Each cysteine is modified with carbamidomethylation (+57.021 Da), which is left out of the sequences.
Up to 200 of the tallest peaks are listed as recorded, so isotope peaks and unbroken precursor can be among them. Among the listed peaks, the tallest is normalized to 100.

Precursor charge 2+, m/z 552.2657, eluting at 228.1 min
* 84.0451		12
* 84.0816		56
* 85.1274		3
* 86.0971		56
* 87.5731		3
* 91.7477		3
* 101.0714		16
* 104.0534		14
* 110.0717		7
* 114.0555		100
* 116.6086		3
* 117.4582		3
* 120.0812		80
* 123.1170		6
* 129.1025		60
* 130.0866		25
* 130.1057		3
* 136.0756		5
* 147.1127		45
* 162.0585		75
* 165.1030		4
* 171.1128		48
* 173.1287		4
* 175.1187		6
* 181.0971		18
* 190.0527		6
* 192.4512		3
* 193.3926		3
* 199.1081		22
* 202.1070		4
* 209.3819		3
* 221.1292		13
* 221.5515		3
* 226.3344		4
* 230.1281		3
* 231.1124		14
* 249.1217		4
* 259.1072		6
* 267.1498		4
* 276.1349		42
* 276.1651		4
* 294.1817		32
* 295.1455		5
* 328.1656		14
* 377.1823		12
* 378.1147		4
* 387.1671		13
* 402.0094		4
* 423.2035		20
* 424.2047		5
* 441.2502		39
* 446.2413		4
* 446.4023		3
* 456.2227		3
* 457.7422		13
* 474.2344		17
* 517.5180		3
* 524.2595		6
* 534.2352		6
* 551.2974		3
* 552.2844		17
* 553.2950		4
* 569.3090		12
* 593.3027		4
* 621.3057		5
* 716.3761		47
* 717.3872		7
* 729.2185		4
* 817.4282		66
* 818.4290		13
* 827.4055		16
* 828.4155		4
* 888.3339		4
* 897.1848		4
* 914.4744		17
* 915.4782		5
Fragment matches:
147.1127 y1 +K
294.1817 y2 +F
441.2502 y3 +F
569.3090 y4 +Q
716.3761 y5 +F
817.4282 y6 +T
914.4744 y7 +P
457.7422 y7(2+)
190.0527 b1 +[Acetyl]-M[Oxidation]
129.1025 y1-H2O
130.0866 y1-NH3
551.2974 y4-H2O
162.0585 a1
171.1128 int. PT-CO
181.0971 int. PT-H2O
199.1081 int. PT
221.1292 int. TF-CO
231.1124 int. TF-H2O
249.1217 int. TF
267.1498 int. FF-CO
276.1349 int. FQ
295.1455 int. FF
377.1823 int. TFQ
423.2035 int. FQF
474.2344 int. PTFQ
621.3057 int. PTFQF
84.0451 imm. Q-NH3
84.0816 imm. K-NH3
101.0714 imm. Q
104.0534 imm. M
120.0812 imm. F
130.1057 y1-H2O iso1
424.2047 int. FQF iso1
818.4290 y6 iso1
915.4782 y7 iso1
First choice: [Acetyl]-M[Oxidation]PTFQFFK
Posterior probability: 99%
Lower-ranked matches: -
PTMs: acetylation on the N-terminus and oxidation on M1; Chemical formula: C54H74N10O13S; Monoisotopic mass: 1102.5158 Da; Mass error: +1.0 ppm; Matched intensity: 71%; Protein match: Thioredoxin (TXN, P10599); Precursor neutral mass: 1102.517 Da; Residues whose order the peaks leave open: none

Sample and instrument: Organism of origin: Homo sapiens. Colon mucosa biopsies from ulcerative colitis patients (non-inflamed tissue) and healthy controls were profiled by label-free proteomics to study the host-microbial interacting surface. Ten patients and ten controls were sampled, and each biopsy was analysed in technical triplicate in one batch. Sample details: material: colon mucosa biopsy (sigmoid); clinical group: ulcerative colitis (non-inflamed tissue); method: nanoLC C18, Q Exactive Plus, positive DDA, label-free. The fragmentation method was HCD.